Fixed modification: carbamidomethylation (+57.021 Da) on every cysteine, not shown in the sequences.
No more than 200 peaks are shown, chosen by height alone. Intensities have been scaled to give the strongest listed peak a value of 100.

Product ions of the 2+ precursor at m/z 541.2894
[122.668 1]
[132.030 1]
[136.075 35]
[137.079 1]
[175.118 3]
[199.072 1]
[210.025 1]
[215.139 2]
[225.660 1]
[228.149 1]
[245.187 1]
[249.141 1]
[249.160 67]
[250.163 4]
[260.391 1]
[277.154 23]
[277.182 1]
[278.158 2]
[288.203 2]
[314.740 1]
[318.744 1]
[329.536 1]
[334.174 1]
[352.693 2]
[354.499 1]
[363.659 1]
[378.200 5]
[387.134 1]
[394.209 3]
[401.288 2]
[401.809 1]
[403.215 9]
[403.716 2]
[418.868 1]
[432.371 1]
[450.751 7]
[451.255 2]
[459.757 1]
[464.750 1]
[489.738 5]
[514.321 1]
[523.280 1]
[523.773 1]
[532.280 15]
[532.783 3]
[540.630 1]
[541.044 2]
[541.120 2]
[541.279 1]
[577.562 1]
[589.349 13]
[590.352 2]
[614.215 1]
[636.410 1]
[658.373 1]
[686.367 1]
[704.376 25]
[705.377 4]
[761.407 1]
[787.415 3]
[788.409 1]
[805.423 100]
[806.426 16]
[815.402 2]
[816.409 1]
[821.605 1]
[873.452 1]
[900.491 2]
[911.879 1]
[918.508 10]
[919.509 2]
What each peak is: y1 +R 175.118, y2 +L 288.203, y3 +L 401.288, y5 +GM 589.349, y6 +D 704.376, y6^2 352.693, y7 +T 805.423, y7^2 403.215, y8 +L 918.508, y8^2 459.757, b2 +YL 277.154, b3 +T 378.200, y4-H2O 514.321, y6-H2O 686.367, y7-H2O 787.415, y7-H2O^2 394.209, y8-H2O 900.491, y8-H2O^2 450.751, a2 249.160, p-H2O^2 532.280, internal LT 215.139, immonium Y 136.075, immonium Y M+1 137.079, a2 M+1 250.163, b2 M+1 278.158, y7^2 M+1 403.716, y8-H2O^2 M+1 451.255, p-H2O^2 M+1 532.783, y5 M+1 590.352, y6 M+1 705.377, y7 M+1 806.426, y8 M+1 919.509
Proposed peptides:
- YLTDGMLLR (prob. 99%)
Precursor error: +0.4 ppm
Bond coverage: 7 of 8
Measured neutral mass: 1080.564 Da

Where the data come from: Sample species: Schizosaccharomyces pombe. The sample: strain: h- cwf28-TAP::KanMX4; genotype: Cwf28 C-terminally TAP-tagged; material: tandem affinity purification eluate from cells; treatment: bait: Cwf28-TAP; medium: YE + 5S, 32 °C; extract: tandem affinity purification, tryptic digest. Protease used: trypsin. Acquisition: HCD on LTQ Orbitrap Elite.